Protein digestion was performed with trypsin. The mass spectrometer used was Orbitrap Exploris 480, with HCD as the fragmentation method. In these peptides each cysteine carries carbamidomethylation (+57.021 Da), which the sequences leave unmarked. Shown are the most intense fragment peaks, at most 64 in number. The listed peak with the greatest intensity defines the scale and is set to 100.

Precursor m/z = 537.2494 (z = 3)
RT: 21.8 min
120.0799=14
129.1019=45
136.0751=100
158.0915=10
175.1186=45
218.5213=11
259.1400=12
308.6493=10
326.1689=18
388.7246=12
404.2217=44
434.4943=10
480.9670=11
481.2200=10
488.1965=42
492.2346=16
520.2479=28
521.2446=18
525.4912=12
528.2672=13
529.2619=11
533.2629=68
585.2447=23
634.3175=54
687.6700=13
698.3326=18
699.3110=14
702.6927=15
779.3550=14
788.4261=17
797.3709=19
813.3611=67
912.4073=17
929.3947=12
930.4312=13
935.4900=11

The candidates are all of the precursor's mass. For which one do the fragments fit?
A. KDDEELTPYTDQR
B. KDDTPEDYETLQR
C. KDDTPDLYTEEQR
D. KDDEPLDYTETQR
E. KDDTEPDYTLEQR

It's D: KDDEPLDYTETQR.

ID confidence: 99%
Peak labels: 175.1186 = y1 | 404.2217 = y3 | 533.2629 = y4 | 634.3175 = y5 | 797.3709 = y6 | 912.4073 = y7 | 488.1965 = b4 | 585.2447 = b5 | 698.3326 = b6 | 813.3611 = b7 | 158.0915 = y1-NH3 | 779.3550 = y6-H2O | 326.1689 = int. PLD | 136.0751 = Y immonium